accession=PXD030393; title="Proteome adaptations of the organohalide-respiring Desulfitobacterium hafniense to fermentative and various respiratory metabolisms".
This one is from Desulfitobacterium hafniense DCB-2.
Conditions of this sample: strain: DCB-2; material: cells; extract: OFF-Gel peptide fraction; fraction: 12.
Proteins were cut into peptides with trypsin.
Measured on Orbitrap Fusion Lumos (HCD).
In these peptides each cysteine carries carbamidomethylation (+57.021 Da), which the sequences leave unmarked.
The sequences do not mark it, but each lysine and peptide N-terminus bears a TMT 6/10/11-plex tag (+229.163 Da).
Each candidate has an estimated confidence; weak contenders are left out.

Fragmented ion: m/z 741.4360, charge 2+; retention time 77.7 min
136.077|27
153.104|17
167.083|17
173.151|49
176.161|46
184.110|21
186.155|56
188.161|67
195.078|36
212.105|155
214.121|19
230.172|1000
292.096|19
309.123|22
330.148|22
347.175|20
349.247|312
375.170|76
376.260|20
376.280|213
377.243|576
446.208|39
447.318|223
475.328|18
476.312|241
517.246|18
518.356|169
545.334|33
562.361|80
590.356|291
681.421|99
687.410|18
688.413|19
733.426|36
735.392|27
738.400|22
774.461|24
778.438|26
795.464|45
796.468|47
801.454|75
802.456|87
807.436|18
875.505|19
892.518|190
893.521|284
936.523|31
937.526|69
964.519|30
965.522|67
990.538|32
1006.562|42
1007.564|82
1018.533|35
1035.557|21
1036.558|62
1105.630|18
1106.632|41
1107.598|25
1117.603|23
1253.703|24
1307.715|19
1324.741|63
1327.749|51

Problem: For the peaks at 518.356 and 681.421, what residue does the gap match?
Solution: The difference is 163.065, which corresponds to tyrosine (Y), residue mass 163.063.

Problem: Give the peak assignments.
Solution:
- cleaved tag, 230.172
- b1, 377.243
- a1, 349.247
- b3, 590.356
- b2, 476.312
- y2, 447.318
- y1, 376.280
- y6, 892.518
- y3, 518.356
- int NP, 212.105
- y4, 681.421
- a7, 1007.564
- a3, 562.361
- int PNY, 375.170
- b5, 801.454
- y5, 795.464
- y7, 1006.562
- int PNYA, 446.208
- b7-NH3, 1018.533
- a6, 936.523
- b6, 964.519
- imm. Y, 136.077
- y5-NH3, 778.438
- b7, 1035.557
- int NP-CO, 184.110
- int VN, 214.121
- b4, 687.410
- y8, 1105.630
- int PNYAA, 517.246

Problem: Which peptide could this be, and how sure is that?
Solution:
1. FVNPNYAAK (very high)

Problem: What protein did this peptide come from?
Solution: CRISPR-associated protein TM1801 (Dhaf_2185, B8FSK8), residues 189 to 197.